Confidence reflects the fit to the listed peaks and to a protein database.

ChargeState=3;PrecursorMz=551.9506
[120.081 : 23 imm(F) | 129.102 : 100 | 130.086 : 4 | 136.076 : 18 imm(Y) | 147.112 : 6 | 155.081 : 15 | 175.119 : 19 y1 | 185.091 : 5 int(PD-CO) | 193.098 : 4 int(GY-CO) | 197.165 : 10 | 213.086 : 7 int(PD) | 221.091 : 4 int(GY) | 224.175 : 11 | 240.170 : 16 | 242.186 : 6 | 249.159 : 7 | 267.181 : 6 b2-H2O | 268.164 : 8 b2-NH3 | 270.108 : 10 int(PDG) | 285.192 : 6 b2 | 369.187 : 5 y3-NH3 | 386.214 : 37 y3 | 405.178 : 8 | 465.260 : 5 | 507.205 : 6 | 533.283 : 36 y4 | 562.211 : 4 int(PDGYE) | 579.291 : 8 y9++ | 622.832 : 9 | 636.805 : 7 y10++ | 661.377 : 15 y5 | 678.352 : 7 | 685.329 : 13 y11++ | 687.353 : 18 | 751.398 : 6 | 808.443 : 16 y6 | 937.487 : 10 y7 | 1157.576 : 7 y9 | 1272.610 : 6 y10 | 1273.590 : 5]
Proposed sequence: (carb)-KLPDGYEFKFPNR
Certainty: high
Mods: carbamylation on the N-terminus; Formula: C77H112N20O21; Calculated mass: 1652.8311 Da; Mass error: -0.7 ppm; From protein: Galectin-1 (LGALS1, P09382); Protein positions: 100-112; Measured neutral mass: 1652.830 Da; Residues whose order the peaks leave open: K1-L2, G5-Y6, P11-N12

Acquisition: The sample was sourced from Homo sapiens. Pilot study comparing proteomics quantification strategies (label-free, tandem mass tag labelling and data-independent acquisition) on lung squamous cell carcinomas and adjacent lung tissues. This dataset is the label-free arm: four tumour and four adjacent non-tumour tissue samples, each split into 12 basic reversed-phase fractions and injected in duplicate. Sample details: material: lung tissue; clinical group: lung squamous cell carcinoma tumor; method: label-free LC-MS/MS, Q Exactive, basic reversed-phase fractionation; fraction: bRPLC fraction 01. Ion dissociation was performed by HCD.